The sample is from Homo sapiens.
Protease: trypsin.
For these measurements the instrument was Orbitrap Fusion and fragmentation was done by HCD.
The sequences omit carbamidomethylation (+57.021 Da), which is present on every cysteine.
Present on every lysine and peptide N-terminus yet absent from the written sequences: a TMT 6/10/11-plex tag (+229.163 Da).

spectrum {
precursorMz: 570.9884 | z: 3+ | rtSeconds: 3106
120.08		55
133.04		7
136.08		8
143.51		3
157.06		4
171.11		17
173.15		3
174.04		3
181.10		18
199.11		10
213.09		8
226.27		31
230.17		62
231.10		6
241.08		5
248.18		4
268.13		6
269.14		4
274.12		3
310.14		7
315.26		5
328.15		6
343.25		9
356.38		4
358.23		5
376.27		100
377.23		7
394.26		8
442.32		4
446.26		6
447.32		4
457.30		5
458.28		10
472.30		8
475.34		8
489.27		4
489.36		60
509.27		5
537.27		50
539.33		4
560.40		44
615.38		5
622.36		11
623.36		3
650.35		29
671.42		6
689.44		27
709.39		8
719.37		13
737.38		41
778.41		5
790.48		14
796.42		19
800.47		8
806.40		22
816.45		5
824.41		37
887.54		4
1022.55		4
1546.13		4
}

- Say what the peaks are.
  376.27 y1, 230.17 intact tag, 489.36 y2, 120.08 imm. F, 537.27 b2, 560.40 y3, 737.38 b4, 824.41 b5, 650.35 b3, 689.44 y4, 806.40 b5-H2O, 796.42 a5, 181.10 int. PT-H2O, 171.11 int. PT-CO, 790.48 y5, 719.37 b4-H2O, 199.11 int. PT, 709.39 a4, 213.09 int. TE-H2O, 310.14 int. PTE-H2O, 133.04 imm. C(cam), 231.10 int. TE, 328.15 int. PTE, 671.42 y4-H2O, 509.27 a2, 887.54 y6

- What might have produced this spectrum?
  FCLSSPTEALK
Confidence: high

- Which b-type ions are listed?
  b2, b3, b4 and b5.

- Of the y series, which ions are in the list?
  y1, y2, y3, y4, y5 and y6.